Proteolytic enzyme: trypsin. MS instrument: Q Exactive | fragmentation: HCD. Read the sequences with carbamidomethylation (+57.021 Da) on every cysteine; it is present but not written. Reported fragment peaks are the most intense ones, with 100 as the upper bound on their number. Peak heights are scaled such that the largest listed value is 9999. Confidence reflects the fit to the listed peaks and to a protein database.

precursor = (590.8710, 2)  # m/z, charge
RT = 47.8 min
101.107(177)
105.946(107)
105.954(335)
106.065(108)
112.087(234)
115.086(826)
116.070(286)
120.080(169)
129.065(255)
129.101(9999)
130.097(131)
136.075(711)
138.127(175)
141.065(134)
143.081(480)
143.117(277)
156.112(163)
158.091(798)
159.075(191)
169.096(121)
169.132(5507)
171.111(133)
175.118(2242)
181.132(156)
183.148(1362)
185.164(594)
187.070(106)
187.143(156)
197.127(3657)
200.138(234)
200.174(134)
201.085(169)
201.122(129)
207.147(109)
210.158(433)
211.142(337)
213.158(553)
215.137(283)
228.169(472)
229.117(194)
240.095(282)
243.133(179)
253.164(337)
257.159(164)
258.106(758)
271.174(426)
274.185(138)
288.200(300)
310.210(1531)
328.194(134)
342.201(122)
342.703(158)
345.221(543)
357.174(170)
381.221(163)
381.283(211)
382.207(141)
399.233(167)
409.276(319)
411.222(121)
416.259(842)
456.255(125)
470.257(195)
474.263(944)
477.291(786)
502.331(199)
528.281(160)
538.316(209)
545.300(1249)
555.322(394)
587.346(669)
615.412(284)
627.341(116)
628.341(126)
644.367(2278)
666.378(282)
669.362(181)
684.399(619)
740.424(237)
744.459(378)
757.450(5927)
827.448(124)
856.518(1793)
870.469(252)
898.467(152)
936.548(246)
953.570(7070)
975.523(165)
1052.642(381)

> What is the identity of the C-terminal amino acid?
It is arginine (R).

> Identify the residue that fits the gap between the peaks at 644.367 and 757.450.
gap=113.083; residue=leucine or isoleucine (L/I); residue mass=113.084

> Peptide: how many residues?
It contains 10 residues.

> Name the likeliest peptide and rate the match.
KVPVLVEQLR
Reliability: 0.99
Runners-up: n/a

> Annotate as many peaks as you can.
101.107 [a1]; 112.087 [imm R-NH3]; 158.091 [y1-NH3]; 169.132 [VP-CO internal]; 175.118 [y1]; 185.164 [VL-CO internal]; 197.127 [VP internal]; 200.174 [a2]; 201.122 [VE-CO internal]; 210.158 [b2-H2O]; 211.142 [b2-NH3]; 213.158 [VL internal]; 228.169 [b2]; 229.117 [VE internal]; 240.095 [EQ-H2O internal]; 258.106 [EQ internal]; 271.174 [y2-NH3]; 288.200 [y2]; 310.210 [b6-NH3²⁺]; 342.201 [LVE internal]; 357.174 [VEQ internal]; 399.233 [y3-NH3]; 409.276 [VPVL internal]; 416.259 [y3]; 470.257 [LVEQ internal]; 477.291 [y8²⁺]; 538.316 [PVLVE internal]; 545.300 [y4]; 627.341 [y5-NH3]; 644.367 [y5]; 666.378 [PVLVEQ internal]; 740.424 [y6-NH3]; 757.450 [y6]; 856.518 [y7]; 936.548 [y8-NH3]; 953.570 [y8]; 1052.642 [y9]
Likely also present: LRVADNTGAKEILTIR (3+, m/z 590.68): 502.331 [y4]; 555.322 [b5]; 615.412 [y5]; 669.362 [b6]; 744.459 [y6]; 898.467 [b9]